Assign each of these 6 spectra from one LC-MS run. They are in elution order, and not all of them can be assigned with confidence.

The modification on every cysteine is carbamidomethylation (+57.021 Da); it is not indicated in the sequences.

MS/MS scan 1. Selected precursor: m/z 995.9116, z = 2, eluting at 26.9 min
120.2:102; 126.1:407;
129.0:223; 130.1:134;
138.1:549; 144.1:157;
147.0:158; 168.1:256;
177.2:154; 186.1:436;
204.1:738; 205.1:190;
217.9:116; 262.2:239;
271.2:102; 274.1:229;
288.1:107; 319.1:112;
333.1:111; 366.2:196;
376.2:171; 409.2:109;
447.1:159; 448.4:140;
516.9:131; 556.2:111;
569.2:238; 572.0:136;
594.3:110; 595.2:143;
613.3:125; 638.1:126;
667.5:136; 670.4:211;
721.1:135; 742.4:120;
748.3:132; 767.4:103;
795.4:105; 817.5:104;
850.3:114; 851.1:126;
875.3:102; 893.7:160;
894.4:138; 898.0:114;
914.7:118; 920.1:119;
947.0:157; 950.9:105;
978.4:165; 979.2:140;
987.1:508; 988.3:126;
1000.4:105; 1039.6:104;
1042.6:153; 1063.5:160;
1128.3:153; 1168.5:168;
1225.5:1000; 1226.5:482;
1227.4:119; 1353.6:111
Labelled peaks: 1225.5 y10 | 987.1 p-H2O++ | 1226.5 y10 iso1 | 262.2 y2 or b2 | 569.2 y4 | 670.4 y5 | 1063.5 b9 | 147.0 y1 | 721.1 y12++ | 748.3 b6-H2O | 638.1 b5 | 613.3 y10++ | 1353.6 y11 | 409.2 y3
Proposed sequence: FNCESKPEAEETCFDK (secure, 99%)
Mods: only the fixed ones
Elemental formula: C83H123N21O32S2
Protein: Fibronectin (FN1, P02751)
Residues: 85-100
Measured neutral mass: 1989.809 Da
Order taken from the database: F1-E4, P7-A9, F14-D15

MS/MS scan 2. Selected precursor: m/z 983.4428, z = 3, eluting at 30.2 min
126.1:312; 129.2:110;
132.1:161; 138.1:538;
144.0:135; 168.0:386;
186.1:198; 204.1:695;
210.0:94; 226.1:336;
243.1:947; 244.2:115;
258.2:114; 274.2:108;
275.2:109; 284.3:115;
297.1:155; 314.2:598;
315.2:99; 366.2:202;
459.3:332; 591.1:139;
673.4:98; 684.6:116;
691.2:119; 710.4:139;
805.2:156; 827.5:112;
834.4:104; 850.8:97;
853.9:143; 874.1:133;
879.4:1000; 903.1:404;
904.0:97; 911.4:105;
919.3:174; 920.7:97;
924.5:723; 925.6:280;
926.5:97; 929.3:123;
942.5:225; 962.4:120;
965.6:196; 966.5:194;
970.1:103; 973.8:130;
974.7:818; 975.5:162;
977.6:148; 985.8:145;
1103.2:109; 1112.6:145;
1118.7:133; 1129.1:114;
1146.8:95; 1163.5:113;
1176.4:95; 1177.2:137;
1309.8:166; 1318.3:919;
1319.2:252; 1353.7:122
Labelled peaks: 879.4 y24+++ | 243.1 b2 | 1318.3 y24++ | 924.5 y9 | 314.2 b3 | 138.1 y2++ | 903.1 y25+++ | 226.1 b2-NH3 | 459.3 y4 | 925.6 y9 iso1 | 297.1 b3-NH3 | 977.6 p-H2O+++ | 853.9 y16++ | 1353.7 y25++ or b12-H2O | 258.2 y2-NH3 | 827.5 y8 | 129.2 y1-H2O | 275.2 y2
Proposed sequence: NQAPGEEEEEEEEATNTHPPASLPSQK (probable, 90%)
Mods: none
Elemental formula: C121H186N34O52
Protein: Chromogranin-A (CHGA, P10645)
Residues: 167-193
Measured neutral mass: 2947.307 Da
Order taken from the database: N1-Q2, P4-E11, E12-H18, P20-L23, P24-S25, Q26-K27

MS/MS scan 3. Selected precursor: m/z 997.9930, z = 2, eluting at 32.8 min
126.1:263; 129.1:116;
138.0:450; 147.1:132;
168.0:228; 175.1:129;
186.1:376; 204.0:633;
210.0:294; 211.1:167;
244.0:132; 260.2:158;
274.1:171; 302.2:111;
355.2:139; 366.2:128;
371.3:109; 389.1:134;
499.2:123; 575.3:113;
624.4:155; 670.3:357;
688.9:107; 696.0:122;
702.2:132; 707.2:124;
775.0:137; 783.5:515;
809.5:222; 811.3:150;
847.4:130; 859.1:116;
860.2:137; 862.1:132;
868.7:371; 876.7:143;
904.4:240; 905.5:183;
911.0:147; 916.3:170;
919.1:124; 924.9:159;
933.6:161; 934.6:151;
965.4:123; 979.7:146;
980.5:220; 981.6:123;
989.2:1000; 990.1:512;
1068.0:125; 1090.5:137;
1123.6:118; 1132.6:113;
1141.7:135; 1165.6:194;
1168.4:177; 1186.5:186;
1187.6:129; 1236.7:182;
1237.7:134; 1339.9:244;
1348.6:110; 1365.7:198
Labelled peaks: 989.2 p-H2O++ | 783.5 y14++ | 868.7 b16++ | 809.5 y7 | 1365.7 y12 | 1165.6 y10 | 1186.5 b11 | 1236.7 y11 | 933.6 y17++ | 260.2 y2 | 876.7 y16++ | 389.1 y3 | 1237.7 y11 iso1 | 147.1 y1 | 244.0 b2 | 1187.6 b11 iso1 | 499.2 b5-H2O | 965.4 y8 | 129.1 y1-H2O | 575.3 y5 | 1348.6 y12-NH3
Proposed sequence: ENADSLQ(deam)ASLRPHADELK (probable, 95%)
Mods: deamidation on Q7
Elemental formula: C83H135N25O32
Protein: Apolipoprotein A-IV (APOA4, P06727)
Residues: 170-187
Measured neutral mass: 1993.971 Da
Order taken from the database: A3-D4, S5-L6, S9-L10, P12-H13, A14-D15

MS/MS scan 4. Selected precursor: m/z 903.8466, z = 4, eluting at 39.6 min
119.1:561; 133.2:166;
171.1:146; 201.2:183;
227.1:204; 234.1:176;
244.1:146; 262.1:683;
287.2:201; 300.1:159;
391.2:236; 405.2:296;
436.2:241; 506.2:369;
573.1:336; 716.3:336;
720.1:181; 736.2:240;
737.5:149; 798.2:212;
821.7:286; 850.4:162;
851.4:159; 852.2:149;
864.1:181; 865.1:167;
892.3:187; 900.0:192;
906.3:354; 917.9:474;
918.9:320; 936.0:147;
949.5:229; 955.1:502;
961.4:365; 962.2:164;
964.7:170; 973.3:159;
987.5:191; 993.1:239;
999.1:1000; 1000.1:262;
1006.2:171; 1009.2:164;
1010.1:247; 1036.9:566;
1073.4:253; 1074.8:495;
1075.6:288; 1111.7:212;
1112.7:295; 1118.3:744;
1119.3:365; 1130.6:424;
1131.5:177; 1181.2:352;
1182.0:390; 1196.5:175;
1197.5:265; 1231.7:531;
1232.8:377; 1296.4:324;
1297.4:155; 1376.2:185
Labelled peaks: 999.1 y23+++ | 262.1 b2 | 1036.9 y24+++ or y8 | 1231.7 y19++ | 1074.8 y25+++ | 917.9 y21+++ | 1130.6 y17++ | 506.2 b4 | 1181.2 y18++ | 573.1 y5 | 716.3 y16+++ or b6-NH3 | 1296.4 y20++ | 821.7 y19+++ | 1073.4 y16++ | 436.2 y4 | 736.2 y6 | 391.2 b3 | 287.2 y5++ | 1376.2 y21++ | 234.1 a2 | 1196.5 y9 | 1009.2 y15++ | 850.4 y7 | 244.1 b2-H2O
Proposed sequence: TCQ(deam)DINECETTNECREDEMCWNYHGGFR (probable, 95%)
Mods: deamidation on Q3
Elemental formula: C144H210N44O56S5
Protein: EGF-containing fibulin-like extracellular matrix protein 1 (EFEMP1, Q12805)
Residues: 331-358
Measured neutral mass: 3611.357 Da
Order taken from the database: T1-C2, N6-E7, C14-M19, C20-W21, G25-R28

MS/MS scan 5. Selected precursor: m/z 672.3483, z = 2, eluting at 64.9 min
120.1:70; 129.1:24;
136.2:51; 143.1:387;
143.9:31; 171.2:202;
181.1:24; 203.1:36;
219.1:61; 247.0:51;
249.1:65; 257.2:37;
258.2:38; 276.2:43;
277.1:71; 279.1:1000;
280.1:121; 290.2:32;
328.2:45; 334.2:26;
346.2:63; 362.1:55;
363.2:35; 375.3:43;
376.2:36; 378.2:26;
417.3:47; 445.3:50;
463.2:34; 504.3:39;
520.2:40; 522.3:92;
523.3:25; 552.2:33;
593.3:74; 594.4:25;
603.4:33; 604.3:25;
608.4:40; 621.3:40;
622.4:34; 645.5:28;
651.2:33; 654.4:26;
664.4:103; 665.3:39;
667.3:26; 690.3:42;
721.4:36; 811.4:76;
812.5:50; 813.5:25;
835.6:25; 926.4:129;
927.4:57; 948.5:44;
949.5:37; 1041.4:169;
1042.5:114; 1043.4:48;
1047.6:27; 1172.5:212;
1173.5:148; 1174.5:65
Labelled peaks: 279.1 y2 | 277.1 b2 | 120.1 imm. F | 249.1 a2 | 445.3 b4-H2O | 948.5 b9-H2O | 608.4 y5-H2O | 621.3 b6 | 520.2 b5 | 463.2 b4 | 603.4 b6-H2O | 1047.6 b10-H2O | 378.2 y3
Proposed sequence: YIVSGTPTFVPY (secure, 99%)
Mods: none
Elemental formula: C66H94N12O18
Protein: Neuronal cell adhesion molecule (NRCAM, Q92823)
Residues: 806-817
Measured neutral mass: 1342.682 Da
Order taken from the database: Y1-I2, V3-S4, P7-F9, P11-Y12

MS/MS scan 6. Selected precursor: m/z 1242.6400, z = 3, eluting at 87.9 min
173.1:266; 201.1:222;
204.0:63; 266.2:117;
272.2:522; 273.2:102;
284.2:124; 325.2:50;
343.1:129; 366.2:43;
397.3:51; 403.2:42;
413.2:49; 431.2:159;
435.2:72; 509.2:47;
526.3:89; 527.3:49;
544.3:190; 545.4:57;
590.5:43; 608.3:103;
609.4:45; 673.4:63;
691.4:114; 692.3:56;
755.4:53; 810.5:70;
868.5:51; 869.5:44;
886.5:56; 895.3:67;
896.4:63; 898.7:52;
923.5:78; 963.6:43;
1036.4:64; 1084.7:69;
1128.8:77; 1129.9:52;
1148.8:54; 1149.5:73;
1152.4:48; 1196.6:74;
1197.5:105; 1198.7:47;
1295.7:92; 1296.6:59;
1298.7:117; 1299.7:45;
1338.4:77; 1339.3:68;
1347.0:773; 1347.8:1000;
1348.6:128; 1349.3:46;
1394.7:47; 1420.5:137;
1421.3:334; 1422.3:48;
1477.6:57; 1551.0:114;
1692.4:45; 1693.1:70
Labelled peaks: 1347.0 y24++ | 272.2 y2 or b3 | 173.1 a2 | 201.1 b2 | 1420.5 y25++ | 343.1 b4 | 1298.7 y23++ | 1551.0 y27++ | 1197.5 y21-H2O++ | 608.3 b7-H2O | 1295.7 y10 | 923.5 y7 | 1196.6 y9 | 435.2 y3 | 810.5 y6 | 1084.7 y19++ | 886.5 b9 | 755.4 b8-H2O | 868.5 b9-H2O | 325.2 b4-H2O | 509.2 b6-H2O | 1394.7 y11 | 1692.4 y30++ | 609.4 b7-H2O iso1 | 963.6 y17++
Proposed sequence: TVAAPSVFIFPPSDEQ(deam)LKSGTASVVCLLNNFYPR (favoured, 65%); alternatively TVAAPSVFIFPPSDEQLKSGTASVVCLLNNFYPR as its M+1 isotope (outside chance, 25%)
A deamidated peptide is hard to tell from a heavier isotope of the unmodified one.
Measured neutral mass: 3724.898 Da

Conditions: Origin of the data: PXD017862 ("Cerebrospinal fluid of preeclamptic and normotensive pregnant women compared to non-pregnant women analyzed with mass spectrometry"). Species of origin: Homo sapiens. The study asks whether pregnancy-related proteins in cerebrospinal fluid are associated with preeclampsia. CSF collected at spinal anesthesia from preeclamptic women, normotensive pregnant women and non-pregnant women was compared by label-free proteomics. Sample details: material: cerebrospinal fluid; clinical group: non-pregnant. Cleaved with trypsin. MS/MS on Orbitrap Fusion Lumos, fragmentation by HCD. Low-resolution MS/MS; allow 0.5 m/z on fragment masses.